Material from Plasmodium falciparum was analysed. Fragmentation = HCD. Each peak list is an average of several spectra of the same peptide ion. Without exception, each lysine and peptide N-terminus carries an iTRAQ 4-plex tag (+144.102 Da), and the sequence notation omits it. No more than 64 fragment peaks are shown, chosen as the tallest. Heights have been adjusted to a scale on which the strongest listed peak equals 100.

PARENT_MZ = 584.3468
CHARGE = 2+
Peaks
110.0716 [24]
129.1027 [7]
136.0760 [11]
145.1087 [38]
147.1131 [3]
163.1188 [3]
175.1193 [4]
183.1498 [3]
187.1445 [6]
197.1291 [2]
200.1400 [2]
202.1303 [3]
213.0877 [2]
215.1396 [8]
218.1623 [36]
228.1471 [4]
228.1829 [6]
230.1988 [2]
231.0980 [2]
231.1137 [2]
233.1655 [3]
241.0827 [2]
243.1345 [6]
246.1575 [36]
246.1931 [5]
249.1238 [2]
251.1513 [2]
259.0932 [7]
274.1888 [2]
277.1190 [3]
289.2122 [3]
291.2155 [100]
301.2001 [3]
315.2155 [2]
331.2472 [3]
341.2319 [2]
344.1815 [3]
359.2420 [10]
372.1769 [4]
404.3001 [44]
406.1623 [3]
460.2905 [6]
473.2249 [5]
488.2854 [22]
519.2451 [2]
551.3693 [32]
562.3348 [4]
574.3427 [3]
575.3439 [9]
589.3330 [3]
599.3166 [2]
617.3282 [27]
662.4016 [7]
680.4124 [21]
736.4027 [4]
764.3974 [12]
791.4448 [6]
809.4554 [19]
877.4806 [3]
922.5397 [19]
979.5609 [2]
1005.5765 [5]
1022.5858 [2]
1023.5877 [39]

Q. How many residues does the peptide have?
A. Number of residues: 7.

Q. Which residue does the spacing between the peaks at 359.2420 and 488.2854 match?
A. The difference is 129.0434, which corresponds to glutamate (E), residue mass 129.0426.

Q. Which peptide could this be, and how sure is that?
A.
1. TLEEFLK	99%

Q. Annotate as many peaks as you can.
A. {"cleaved tag": 145.1087, "LE-CO internal": 215.1396, "a1": 218.1623, "EE-CO internal": 231.0980, "EE-H2O internal": 241.0827, "LE internal": 243.1345, "b1": 246.1575, "EF-CO internal": 249.1238, "EE internal": 259.0932, "y1-NH3": 274.1888, "EF internal": 277.1190, "y1": 291.2155, "a2": 331.2472, "b2-H2O": 341.2319, "b2": 359.2420, "LEE internal": 372.1769, "y2": 404.3001, "EEF internal": 406.1623, "a3": 460.2905, "b3": 488.2854, "LEEF internal": 519.2451, "y3": 551.3693, "precursor-H2O 2+": 575.3439, "a4": 589.3330, "b4-H2O": 599.3166, "b4": 617.3282, "y4-H2O": 662.4016, "y4": 680.4124, "a5": 736.4027, "b5": 764.3974, "y5-H2O": 791.4448, "y5": 809.4554, "b6": 877.4806, "y6": 922.5397}